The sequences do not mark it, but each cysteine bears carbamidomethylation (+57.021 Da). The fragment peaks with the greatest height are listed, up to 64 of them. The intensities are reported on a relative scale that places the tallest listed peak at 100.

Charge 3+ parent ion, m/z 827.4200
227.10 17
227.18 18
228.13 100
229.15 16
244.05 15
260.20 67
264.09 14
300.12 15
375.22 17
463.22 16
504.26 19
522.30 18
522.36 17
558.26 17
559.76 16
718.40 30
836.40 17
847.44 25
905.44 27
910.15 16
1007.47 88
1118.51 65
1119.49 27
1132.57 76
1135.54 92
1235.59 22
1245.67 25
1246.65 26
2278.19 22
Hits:
1. AGVLSQADYLNLVQCETLEDLK isolated at M+1 (prob. 0.90)
Modifications: only the fixed ones; Molecular formula: C107H175N27O38S; Calculated monoisotopic mass: 2478.2312 Da; Matched intensity: 68%; Protein's organism: Homo sapiens; Neutral mass: 2479.238 Da (M+1 peak); Residues the ladder does not order: A1-V3, L4-Y9, L10-N11, L12-V13, T17-L18, L21-K22
Assignments: [(228.13, "b3"), (260.20, "y2"), (375.22, "y3"), (463.22, "int(ADYL)"), (504.26, "y4"), (559.76, "y9-NH3^2"), (718.40, "y6"), (847.44, "y7"), (905.44, "b9"), (1007.47, "y8"), (1118.51, "y9-NH3"), (1132.57, "b11"), (1135.54, "y9")]

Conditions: Origin (species): Homo sapiens. Conditions of this sample: material: cord blood-derived erythroid cells; fraction: SCX fraction 2; method: Q Exactive, label-free. The peptides come from proteins digested with trypsin. Fragmentation method: HCD.